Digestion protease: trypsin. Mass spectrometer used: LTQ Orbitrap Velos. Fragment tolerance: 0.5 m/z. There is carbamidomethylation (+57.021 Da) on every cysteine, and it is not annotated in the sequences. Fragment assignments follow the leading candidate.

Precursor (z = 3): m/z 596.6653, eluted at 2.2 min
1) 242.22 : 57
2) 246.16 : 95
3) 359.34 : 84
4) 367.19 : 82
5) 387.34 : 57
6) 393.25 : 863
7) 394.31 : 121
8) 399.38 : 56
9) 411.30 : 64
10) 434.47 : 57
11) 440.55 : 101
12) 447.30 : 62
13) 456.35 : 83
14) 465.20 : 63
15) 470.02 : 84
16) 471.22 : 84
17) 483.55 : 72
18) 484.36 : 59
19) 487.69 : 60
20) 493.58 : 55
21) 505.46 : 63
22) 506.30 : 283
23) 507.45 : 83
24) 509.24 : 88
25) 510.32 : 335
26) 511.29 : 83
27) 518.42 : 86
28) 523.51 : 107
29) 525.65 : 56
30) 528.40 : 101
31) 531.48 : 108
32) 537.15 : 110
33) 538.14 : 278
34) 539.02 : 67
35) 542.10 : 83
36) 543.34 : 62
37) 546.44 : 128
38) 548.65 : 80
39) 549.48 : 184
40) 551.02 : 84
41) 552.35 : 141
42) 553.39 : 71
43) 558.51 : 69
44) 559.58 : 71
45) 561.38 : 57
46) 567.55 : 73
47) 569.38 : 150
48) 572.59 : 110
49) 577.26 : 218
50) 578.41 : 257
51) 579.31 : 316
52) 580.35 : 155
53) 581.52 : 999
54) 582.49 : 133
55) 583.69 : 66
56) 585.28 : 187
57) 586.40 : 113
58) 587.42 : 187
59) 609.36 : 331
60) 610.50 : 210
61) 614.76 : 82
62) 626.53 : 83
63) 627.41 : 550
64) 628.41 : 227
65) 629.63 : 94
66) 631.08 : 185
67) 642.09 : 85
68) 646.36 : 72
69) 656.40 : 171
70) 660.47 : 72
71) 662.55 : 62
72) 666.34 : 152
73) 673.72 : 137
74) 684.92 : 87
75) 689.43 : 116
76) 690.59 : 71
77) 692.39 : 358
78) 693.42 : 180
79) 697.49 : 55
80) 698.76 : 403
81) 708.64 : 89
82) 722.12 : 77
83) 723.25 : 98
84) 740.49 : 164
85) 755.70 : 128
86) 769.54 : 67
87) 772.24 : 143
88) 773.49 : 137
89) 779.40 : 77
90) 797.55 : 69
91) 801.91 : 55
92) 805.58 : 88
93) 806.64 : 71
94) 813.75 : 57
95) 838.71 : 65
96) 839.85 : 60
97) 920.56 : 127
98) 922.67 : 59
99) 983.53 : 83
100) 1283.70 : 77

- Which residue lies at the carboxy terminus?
  It is arginine (R).

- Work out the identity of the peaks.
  {"y(2)+": 246.16, "y(3)+": 393.25, "y(4)+": 506.30, "y(5)+": 577.26, "y(6)+": 692.39, "y(7)+": 805.58, "y(8)+": 920.56, "y(10)++": 581.52, "y(11)++": 631.08, "y(12)++": 666.34, "y(13)++": 723.25, "y(14)++": 779.40, "b(5)+": 528.40, "b(6)+": 627.41, "b(7)+": 740.49, "b(9)+": 983.53, "b(12)++": 642.09, "b(13)++": 698.76, "b(14)++": 772.24, "b(5)-H2O+": 510.32, "b(6)-H2O+": 609.36, "b(13)-H2O++": 689.43, "y(3)+ iso1": 394.31, "y(4)+ iso1": 507.45, "b(5)-H2O+ iso1": 511.29, "b(6)+ iso1": 628.41, "y(6)+ iso1": 693.42}

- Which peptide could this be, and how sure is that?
  ETILAVLQDLDALFAR, 99%

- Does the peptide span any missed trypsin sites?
  No site was missed.

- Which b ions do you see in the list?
  b5, b6, b7, b9, b12, b13 and b14.

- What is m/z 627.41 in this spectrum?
  The peak at m/z 627.41 belongs to b(6)+, i.e. the first 6 residues (ETILAV), charge 1+.